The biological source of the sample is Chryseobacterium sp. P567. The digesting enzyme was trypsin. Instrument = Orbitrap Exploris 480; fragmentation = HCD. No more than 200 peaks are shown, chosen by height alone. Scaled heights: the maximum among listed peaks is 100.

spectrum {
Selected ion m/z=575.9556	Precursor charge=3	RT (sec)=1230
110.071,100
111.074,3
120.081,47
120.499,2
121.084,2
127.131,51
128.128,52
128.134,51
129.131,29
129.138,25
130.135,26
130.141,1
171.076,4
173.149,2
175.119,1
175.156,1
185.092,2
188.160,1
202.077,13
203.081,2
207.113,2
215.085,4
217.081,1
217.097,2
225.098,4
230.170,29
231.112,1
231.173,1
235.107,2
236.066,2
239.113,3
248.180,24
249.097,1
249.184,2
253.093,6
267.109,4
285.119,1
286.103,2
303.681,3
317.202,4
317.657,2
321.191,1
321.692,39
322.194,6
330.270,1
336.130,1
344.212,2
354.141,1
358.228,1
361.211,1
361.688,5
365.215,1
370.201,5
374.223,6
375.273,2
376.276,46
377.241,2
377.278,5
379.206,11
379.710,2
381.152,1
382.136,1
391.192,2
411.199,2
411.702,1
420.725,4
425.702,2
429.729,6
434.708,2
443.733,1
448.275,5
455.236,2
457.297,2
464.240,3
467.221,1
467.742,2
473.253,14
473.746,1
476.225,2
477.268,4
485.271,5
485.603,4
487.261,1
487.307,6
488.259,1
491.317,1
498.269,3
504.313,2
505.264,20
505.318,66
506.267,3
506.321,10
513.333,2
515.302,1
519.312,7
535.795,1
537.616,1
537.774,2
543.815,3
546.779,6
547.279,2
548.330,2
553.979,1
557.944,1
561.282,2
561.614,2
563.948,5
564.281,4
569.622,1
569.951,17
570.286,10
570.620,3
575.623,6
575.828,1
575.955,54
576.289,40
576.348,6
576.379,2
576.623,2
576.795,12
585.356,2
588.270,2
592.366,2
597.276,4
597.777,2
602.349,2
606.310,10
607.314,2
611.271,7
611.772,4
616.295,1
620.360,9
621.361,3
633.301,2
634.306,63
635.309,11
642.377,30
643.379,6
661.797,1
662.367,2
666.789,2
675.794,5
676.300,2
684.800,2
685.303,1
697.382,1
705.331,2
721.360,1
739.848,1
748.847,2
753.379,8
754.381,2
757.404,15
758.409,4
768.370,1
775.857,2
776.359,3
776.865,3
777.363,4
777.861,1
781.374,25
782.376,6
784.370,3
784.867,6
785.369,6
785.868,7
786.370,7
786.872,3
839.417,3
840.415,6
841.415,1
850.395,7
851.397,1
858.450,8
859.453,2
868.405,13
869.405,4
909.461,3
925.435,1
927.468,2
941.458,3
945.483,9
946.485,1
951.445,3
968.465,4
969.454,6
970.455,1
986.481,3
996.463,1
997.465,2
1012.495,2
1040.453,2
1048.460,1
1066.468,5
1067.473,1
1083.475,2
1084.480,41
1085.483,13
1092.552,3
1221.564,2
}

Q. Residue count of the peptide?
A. Residue count: 11.

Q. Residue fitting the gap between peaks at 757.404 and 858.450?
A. They sit 101.046 apart, and that matches threonine (T) (residue mass 101.048).

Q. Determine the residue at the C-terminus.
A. The residue is lysine (K).

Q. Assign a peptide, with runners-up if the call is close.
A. (+229.16)-SGMEFSTDHEK(+229.16) [near certain]

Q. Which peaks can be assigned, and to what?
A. 376.276 is y1; 505.318 is y2; 642.377 is y3; 321.692 is y3++; 757.404 is y4; 379.206 is y4++; 858.450 is y5; 429.729 is y5++; 945.483 is y6; 1092.552 is y7; 546.779 is y7++; 705.331 is y10++; 317.202 is b1; 374.223 is b2; 505.264 is b3; 634.306 is b4; 781.374 is b5; 868.405 is b6; 969.454 is b7; 1084.480 is b8; 611.271 is b9++; 675.794 is b10++; 487.307 is y2-H2O; 370.201 is y4-H2O++; 420.725 is y5-H2O++; 927.468 is y6-H2O; 464.240 is y6-H2O++; 537.774 is y7-H2O++; 616.295 is b4-H2O; 850.395 is b6-H2O; 951.445 is b7-H2O; 1066.468 is b8-H2O; 666.789 is b10-H2O++; 477.268 is a3; 606.310 is a4; 753.379 is a5; 840.415 is a6; 941.458 is a7; 569.951 is precursor-H2O+++; 575.955 is precursor+++; 207.113 is int(FS-CO); 217.081 is int(TD); 217.097 is int(FS-H2O); 225.098 is int(DH-CO); 235.107 is int(FS); 239.113 is int(HE-CO); 249.097 is int(HE-H2O); 253.093 is int(DH); 267.109 is int(HE); 336.130 is int(TDH-H2O); 354.141 is int(TDH); 382.136 is int(DHE); 110.071 is immonium H; 120.081 is immonium F; 230.170 is tag ion; 127.131 is reporter ion; 128.128 is reporter ion; 128.134 is reporter ion; 129.131 is reporter ion; 129.138 is reporter ion; 130.135 is reporter ion; 130.141 is reporter ion; 111.074 is immonium H iso1; 121.084 is immonium F iso1; 231.173 is tag ion iso1; 322.194 is y3++ iso1; 377.278 is y1 iso1; 379.710 is y4++ iso1; 506.267 is b3 iso1; 506.321 is y2 iso1; 547.279 is y7++ iso1; 570.286 is precursor-H2O+++ iso1; 570.620 is precursor-H2O+++ iso2; 576.289 is precursor+++ iso1; 576.623 is precursor+++ iso2; 607.314 is a4 iso1; 611.772 is b9++ iso1; 635.309 is b4 iso1; 643.379 is y3 iso1; 676.300 is b10++ iso1; 754.381 is a5 iso1; 758.409 is y4 iso1; 782.376 is b5 iso1; 841.415 is a6 iso1; 851.397 is b6-H2O iso1; 859.453 is y5 iso1; 869.405 is b6 iso1; 946.485 is y6 iso1; 970.455 is b7 iso1; 1067.473 is b8-H2O iso1; 1085.483 is b8 iso1

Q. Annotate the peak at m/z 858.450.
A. The signal at m/z 858.450 is annotated y5: the last 5 residues (TDHEK), charge 1+.

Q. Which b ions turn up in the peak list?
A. b1, b2, b3, b4, b5, b6, b7, b8, b9 and b10.

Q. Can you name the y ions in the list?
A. y1, y2, y3, y4, y5, y6, y7 and y10.

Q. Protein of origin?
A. Probable malate:quinone oxidoreductase (mqo, A0AAD0YWR1, Chryseobacterium indologenes), residues 149 to 159.